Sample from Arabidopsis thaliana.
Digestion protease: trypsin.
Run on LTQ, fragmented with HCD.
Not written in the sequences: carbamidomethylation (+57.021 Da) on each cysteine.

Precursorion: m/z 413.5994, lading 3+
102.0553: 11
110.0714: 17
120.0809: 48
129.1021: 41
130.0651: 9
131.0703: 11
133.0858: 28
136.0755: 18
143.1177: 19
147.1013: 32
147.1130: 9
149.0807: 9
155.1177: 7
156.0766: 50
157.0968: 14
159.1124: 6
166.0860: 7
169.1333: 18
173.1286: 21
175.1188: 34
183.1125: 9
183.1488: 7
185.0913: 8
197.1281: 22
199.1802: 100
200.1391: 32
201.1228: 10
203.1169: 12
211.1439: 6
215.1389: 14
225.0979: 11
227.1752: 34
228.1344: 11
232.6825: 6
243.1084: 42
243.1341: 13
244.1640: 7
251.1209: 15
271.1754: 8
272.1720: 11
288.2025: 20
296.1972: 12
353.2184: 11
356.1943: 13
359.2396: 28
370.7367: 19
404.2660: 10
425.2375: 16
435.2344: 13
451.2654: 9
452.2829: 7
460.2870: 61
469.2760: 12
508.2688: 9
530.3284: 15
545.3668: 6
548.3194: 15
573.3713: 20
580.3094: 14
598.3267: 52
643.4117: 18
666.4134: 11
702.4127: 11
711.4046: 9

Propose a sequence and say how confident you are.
{"IKPVVEITAIR": 0.99}

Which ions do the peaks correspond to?
y1 (175.1188), y2 (288.2025), y3 (359.2396), y4 (460.2870), y5 (573.3713), y6 (702.4127), b6 (666.4134), y2-NH3 (271.1754), b4-NH3^2 (211.1439), Imm-E (102.0553)

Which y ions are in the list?
y1, y2, y3, y4, y5 and y6.

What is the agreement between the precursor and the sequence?
The mass error is +0.5 ppm, as the calculated m/z is 413.5992.